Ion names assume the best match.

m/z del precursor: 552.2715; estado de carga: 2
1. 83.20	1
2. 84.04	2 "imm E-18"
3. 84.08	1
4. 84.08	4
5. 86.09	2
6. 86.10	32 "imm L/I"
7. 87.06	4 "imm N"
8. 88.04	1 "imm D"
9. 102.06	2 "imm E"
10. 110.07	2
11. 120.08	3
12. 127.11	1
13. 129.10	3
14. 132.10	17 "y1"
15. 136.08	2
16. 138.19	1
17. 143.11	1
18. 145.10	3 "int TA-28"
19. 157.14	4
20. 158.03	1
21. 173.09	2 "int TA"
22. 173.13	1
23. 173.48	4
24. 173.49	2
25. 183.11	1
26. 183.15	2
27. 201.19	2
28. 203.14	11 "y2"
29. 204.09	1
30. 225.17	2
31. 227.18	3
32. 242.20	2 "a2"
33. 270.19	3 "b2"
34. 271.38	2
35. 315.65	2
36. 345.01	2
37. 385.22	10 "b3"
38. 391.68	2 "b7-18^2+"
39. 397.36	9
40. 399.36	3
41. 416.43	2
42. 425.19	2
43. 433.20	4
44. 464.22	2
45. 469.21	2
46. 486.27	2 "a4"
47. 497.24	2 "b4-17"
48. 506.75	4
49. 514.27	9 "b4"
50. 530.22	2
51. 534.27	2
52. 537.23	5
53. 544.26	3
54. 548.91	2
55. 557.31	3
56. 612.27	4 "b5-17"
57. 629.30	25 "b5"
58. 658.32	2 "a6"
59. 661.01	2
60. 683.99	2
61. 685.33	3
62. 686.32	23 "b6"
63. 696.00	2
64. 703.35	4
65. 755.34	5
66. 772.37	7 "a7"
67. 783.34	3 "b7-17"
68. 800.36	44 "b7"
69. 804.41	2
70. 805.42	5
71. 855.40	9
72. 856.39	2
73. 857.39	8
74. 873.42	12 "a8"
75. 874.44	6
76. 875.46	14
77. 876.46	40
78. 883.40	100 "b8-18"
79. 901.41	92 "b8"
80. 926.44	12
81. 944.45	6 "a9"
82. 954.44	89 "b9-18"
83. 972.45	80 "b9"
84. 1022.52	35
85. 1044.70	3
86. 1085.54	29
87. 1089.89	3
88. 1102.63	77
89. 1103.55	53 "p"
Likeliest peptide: RLDEDGNTAL, probability 99%
Molecular formula: C44H74N14O19
Matched intensity: 64%
Cleavages seen: 8 of 9
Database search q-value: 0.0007
Species: Homo sapiens
Measured neutral mass: 1102.528 Da

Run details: The specimen is from Homo sapiens. Experimental condition: run type: fraction series; strain: SK-N-MC expressing HLA-A*02:01; material: cells; health: Ewing sarcoma; treatment: untreated; extract: HLA class I peptides (bb7.2 immunoprecipitation); fraction: 3. The analysis was done without digesting the sample with a protease. Acquired on Orbitrap Fusion.